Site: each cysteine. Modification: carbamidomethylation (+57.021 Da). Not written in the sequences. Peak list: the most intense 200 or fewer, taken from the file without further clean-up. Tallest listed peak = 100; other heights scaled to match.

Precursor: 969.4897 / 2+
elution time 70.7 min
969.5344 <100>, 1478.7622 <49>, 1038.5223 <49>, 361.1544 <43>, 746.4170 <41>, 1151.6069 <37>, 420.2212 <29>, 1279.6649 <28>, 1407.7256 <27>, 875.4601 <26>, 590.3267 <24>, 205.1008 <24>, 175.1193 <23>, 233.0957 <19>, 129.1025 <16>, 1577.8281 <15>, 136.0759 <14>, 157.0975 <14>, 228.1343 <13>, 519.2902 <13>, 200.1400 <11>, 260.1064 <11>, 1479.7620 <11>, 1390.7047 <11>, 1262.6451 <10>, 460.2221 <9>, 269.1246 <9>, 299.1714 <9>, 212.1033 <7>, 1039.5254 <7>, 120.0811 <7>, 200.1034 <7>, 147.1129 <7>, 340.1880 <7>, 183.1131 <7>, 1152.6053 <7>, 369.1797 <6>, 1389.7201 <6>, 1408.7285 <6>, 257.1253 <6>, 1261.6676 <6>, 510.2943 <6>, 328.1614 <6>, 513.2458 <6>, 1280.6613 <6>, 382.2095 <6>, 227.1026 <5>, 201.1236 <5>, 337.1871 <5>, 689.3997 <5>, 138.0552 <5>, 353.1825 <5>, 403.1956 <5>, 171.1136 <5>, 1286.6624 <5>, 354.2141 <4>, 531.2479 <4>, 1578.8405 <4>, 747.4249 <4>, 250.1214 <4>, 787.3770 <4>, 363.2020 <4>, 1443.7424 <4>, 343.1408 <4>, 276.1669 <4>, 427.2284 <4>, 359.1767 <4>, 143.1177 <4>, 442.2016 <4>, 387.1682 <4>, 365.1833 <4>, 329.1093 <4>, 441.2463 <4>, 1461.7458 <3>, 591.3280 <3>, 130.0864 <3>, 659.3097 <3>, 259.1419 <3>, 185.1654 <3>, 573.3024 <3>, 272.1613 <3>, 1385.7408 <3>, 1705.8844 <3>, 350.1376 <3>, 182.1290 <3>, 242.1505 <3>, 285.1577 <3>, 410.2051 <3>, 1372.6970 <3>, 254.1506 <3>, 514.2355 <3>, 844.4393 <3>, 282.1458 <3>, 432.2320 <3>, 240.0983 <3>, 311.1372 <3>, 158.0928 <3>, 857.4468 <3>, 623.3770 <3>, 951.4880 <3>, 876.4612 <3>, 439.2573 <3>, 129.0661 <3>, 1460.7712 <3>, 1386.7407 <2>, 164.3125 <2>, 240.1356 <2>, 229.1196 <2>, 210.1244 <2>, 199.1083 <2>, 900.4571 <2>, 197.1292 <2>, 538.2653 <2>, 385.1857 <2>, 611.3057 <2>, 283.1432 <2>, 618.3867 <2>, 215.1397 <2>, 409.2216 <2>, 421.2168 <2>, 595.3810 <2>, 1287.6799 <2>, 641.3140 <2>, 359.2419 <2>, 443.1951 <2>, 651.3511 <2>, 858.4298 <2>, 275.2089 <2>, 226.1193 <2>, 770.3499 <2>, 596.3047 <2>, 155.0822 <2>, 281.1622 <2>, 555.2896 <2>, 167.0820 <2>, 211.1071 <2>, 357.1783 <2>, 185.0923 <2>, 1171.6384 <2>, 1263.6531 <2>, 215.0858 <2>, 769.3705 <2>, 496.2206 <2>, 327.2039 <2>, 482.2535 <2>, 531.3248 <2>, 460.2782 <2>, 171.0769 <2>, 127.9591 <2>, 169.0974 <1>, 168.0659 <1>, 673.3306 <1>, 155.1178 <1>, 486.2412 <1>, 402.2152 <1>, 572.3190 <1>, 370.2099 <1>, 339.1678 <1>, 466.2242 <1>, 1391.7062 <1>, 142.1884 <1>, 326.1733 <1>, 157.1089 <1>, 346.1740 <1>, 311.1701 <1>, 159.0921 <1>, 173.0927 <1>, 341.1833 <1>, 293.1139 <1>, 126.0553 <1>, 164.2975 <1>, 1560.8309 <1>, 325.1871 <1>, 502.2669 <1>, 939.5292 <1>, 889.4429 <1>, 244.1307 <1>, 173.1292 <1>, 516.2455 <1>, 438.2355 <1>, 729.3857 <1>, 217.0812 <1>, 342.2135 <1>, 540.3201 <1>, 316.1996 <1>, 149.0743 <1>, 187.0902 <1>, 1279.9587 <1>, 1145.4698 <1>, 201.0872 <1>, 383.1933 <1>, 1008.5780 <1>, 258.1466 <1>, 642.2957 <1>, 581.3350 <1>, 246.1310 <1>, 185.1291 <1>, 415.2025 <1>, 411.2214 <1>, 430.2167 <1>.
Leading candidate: TMQVAQQLYEGVAVGSTR (99%)
PTMs: none | Backbone bonds with an ion: 16 of 17 | Protein: DNA topoisomerase 1 (topA, Q73NE5) | Protein's organism: Treponema denticola
Fragment annotation: 129.1025 internal GV-CO | 136.0759 imm(Y) | 143.1177 internal VA-CO | 157.0975 internal GV | 157.1089 y1-H2O | 158.0928 y1-NH3 | 171.1136 internal VA | 175.1193 y1 | 200.1034 internal AQ | 200.1400 internal QV-CO | 205.1008 a2 | 215.0858 b2-H2O | 226.1193 internal VGS-H2O | 228.1343 internal QV | 233.0957 b2 | 242.1505 internal QL | 244.1307 internal VGS | 257.1253 internal QQ | 259.1419 y2-NH3 | 260.1064 internal MQ | 276.1669 y2 | 293.1139 internal YE | 299.1714 internal QVA | 327.2039 internal GVAV | 328.1614 internal AQQ | 343.1408 b3-H2O | 346.1740 y3-NH3 | 350.1376 internal YEG | 357.1783 internal EGVA | 359.1767 internal MQV | 361.1544 b3 | 363.2020 y3 | 370.2099 internal QQL | 403.1956 y4-NH3 | 420.2212 y4 | 427.2284 internal QVAQ | 438.2355 y9^2 | 441.2463 internal AQQL | 443.1951 b4-NH3 | 460.2221 b4 | 502.2669 y5-NH3 | 513.2458 b5-H2O | 514.2355 b5-NH3 | 519.2902 y5 | 572.3190 y6-H2O | 573.3024 y6-NH3 | 590.3267 y6 | 591.3280 y6 M+1 | 641.3140 b6-H2O | 642.2957 b6-NH3 | 689.3997 y7 | 729.3857 y8-NH3 | 746.4170 y8 | 747.4249 y8 M+1 | 769.3705 b7-H2O | 770.3499 b7-NH3 | 787.3770 b7 | 844.4393 y16-H2O^2 | 857.4468 y9-H2O | 858.4298 y9-NH3 | 875.4601 y9 | 876.4612 y9 M+1 | 900.4571 b8 | 1038.5223 y10 | 1039.5254 y10 M+1 | 1151.6069 y11 | 1152.6053 y11 M+1 | 1262.6451 y12-NH3 | 1263.6531 y12-NH3 M+1 | 1279.6649 y12 | 1280.6613 y12 M+1 | 1389.7201 y13-H2O | 1390.7047 y13-NH3 | 1391.7062 y13-NH3 M+1 | 1407.7256 y13 | 1408.7285 y13 M+1 | 1461.7458 y14-NH3 | 1478.7622 y14 | 1479.7620 y14 M+1 | 1577.8281 y15 | 1578.8405 y15 M+1 | 1705.8844 y16

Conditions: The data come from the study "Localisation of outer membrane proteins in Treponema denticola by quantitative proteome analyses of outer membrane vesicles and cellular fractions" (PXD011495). Sample organism: Treponema denticola ATCC 35405. Sample details: strain: ATCC 35405. The sample was digested using trypsin. Setup: Q Exactive, HCD.